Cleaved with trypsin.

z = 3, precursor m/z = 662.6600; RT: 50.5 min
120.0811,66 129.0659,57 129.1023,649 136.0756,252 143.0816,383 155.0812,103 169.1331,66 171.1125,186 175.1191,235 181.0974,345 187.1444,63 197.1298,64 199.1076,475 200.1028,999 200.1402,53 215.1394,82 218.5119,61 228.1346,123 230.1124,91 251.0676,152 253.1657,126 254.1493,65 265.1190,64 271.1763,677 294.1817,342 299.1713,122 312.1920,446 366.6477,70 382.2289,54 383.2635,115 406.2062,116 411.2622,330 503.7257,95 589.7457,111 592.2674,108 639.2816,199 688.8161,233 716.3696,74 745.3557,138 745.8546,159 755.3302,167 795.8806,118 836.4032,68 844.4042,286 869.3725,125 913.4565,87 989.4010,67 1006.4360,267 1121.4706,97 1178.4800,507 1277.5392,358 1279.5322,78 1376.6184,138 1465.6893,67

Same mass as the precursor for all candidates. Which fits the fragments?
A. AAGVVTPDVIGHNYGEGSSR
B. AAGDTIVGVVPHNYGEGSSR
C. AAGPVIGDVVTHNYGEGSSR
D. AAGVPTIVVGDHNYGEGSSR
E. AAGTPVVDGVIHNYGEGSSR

Candidate D.

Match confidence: 0.99
Fragment annotation: 175.1191 y1, 406.2062 y4, 592.2674 y6, 755.3302 y7, 869.3725 y8, 1006.4360 y9, 503.7257 y9++, 1121.4706 y10, 1178.4800 y11, 589.7457 y11++, 1277.5392 y12, 639.2816 y12++, 1376.6184 y13, 688.8161 y13++, 745.3557 y14++, 795.8806 y15++, 844.4042 y16++, 143.0816 b2, 200.1028 b3, 299.1713 b4, 989.4010 y9-NH3, 913.4565 y18-H2O++, 271.1763 a4, 129.0659 int(AG), 169.1331 int(VP-CO), 171.1125 int(PT-CO), 181.0974 int(PT-H2O), 187.1444 int(TI-CO), 197.1298 int(VP), 199.1076 int(PT), 215.1394 int(TI), 228.1346 int(AGV), 254.1493 int(GVP), 294.1817 int(PTI-H2O), 312.1920 int(PTI), 411.2622 int(VPTI), 136.0756 Imm-Y, 745.8546 y14++ isotope